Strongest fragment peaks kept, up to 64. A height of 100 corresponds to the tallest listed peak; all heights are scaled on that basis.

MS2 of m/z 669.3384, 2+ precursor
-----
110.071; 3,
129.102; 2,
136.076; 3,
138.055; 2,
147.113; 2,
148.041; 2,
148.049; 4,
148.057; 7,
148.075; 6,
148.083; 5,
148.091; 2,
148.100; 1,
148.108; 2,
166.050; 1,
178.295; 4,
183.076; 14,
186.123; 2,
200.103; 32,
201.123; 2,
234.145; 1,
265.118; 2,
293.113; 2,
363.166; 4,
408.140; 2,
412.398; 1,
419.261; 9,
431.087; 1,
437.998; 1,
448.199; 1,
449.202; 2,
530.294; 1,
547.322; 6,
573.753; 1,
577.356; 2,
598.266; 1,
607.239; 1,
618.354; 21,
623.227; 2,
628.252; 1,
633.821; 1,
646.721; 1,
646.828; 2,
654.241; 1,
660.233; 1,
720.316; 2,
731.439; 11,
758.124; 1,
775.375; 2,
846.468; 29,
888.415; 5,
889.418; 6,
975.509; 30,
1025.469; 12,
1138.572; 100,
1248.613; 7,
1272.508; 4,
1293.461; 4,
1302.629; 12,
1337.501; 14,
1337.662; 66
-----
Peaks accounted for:
147.11 → y1
234.15 → y2
419.26 → y3
547.32 → y4
618.35 → y5
731.44 → y6
846.47 → y7
975.51 → y8
1138.57 → y9
633.82 → y10++
200.10 → b2
363.17 → b3
607.24 → b5
720.32 → b6
129.10 → y1-H2O
530.29 → y4-NH3
1248.61 → y10-H2O
183.08 → b2-NH3
1337.66 → precursor
265.12 → int. YE-CO
293.11 → int. YE
408.14 → int. YED
136.08 → imm Y
Best candidate: AQYEDIAQK[+57.0215]SK
Confidence: 90%
Modified residues: carbamidomethylation on K9 | Elemental formula: C57H92N16O21 | Calculated mass: 1336.6623 Da | Precursor error: -0.0 ppm | Share of listed intensity explained: 74% | Backbone bonds with an ion: 10 of 10 | From protein: Keratin, type II cytoskeletal 1 (KRT1, P04264) | Species: Homo sapiens | Observed mass: 1336.662 Da

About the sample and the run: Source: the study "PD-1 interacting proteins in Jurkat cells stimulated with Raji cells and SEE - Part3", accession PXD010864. Sample organism: Homo sapiens. Sample conditions: strain: Jurkat T cells with Raji B cells; material: cell lysate; extract: Strep-Tactin affinity purification of PD-1 complexes. For digestion, trypsin was used. Measured on Orbitrap Fusion Lumos. Peaks come from MaxQuant's processed lists, in which most multiply charged fragments are given as 1+.